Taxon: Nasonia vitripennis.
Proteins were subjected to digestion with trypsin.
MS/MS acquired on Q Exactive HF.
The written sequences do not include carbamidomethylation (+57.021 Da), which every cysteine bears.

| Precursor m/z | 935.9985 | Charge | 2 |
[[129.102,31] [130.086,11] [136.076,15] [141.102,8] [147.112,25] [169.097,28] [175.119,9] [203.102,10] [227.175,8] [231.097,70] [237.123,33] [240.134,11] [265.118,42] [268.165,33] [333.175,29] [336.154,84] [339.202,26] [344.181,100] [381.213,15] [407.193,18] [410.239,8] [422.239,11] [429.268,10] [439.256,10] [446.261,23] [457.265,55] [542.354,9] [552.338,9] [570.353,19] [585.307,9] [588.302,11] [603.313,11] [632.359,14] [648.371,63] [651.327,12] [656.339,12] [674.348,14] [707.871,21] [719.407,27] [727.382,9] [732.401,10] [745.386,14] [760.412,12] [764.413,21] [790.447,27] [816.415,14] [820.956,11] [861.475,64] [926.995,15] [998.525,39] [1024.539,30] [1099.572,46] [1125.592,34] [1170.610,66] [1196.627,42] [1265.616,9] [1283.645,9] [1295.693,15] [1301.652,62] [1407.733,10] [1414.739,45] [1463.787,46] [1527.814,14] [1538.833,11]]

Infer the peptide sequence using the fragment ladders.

With a charge of 2+, the precursor at m/z 935.9985 amounts to 1869.982 Da as a neutral molecule.

In the y series, reading runs from the C-terminus and begins at water plus a proton (19.018):
y1 147.112: +128.094 = K
y? 333.175: +186.063 = tentatively W, or A + D, or E + G, order unknown
y? 446.261: +113.086 = L/I
y? 632.359: +186.098 = tentatively W, or S + V, order unknown
y? 760.412: +128.053 = Q
y? 861.475: +101.063 = T
y? 998.525: +137.050 = H
y? 1099.572: +101.047 = T
y? 1170.610: +71.038 = A
y? 1301.652: +131.042 = M
y? 1414.739: +113.087 = L/I
y? 1527.814: +113.075 = L/I
Difference between MH+ and the last y ion: 343.18 = residues left unassigned

Series: b; read from: N-terminus; start: a proton (1.007):
b2 231.097: +230.090 = tentatively E + T, or M + V, order unknown
b3 344.181: +113.084 = L/I
b4 457.265: +113.084 = L/I
b5 570.353: +113.088 = L/I
b? 1538.833: +968.480 = residues left unassigned
Last b -> MH+ - H2O (whole peptide): 314.15 = tentatively Q + W, order unknown

That gives {230.090}LLLMATHTQ{186.098}L{186.063}K; these steps do not settle the rest. L stands for leucine or isoleucine, which have the same mass.

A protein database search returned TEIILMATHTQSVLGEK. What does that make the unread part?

230.090 = TE (calculated 230.090)
186.098 = SV (calculated 186.100)
186.063 = GE (calculated 186.064)
Calculated mass 1869.987 Da; observed 1869.982 Da.

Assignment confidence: 0.99
Interpreted peaks:
- 344.181: b3
- 231.097: b2
- 1170.610: y11
- 861.475: y8
- 1301.652: y12
- 457.265: b4
- 1099.572: y10
- 1414.739: y13
- 998.525: y9
- 129.102: y1-H2O
- 333.175: y3
- 147.112: y1
- 446.261: y4
- 707.871: y13^2
- 764.413: y14^2
- 570.353: b5
- 926.995: precursor-H2O^2
- 632.359: y6
- 1527.814: y14
- 760.412: y7
- 651.327: y12^2
- 130.086: y1-NH3
- 1538.833: b14
- 820.956: y15^2
- 439.256: b4-H2O
- 429.268: a4
- 203.102: a2
- 1407.733: b13-H2O
- 552.338: b5-H2O
- 542.354: a5
- 1283.645: y12-H2O
- 227.175: internal II
Probable co-eluting peptide: TYAAPAVATYAAAPAVAYK [z=2] - b2 265.118, b3 336.154, y3 381.213, b4 407.193, y6 648.371, b7 674.348, y7 719.407, b8 745.386, y8 790.447, y10 1024.539, y11 1125.592, y12 1196.627, y13 1295.693, y15 1463.787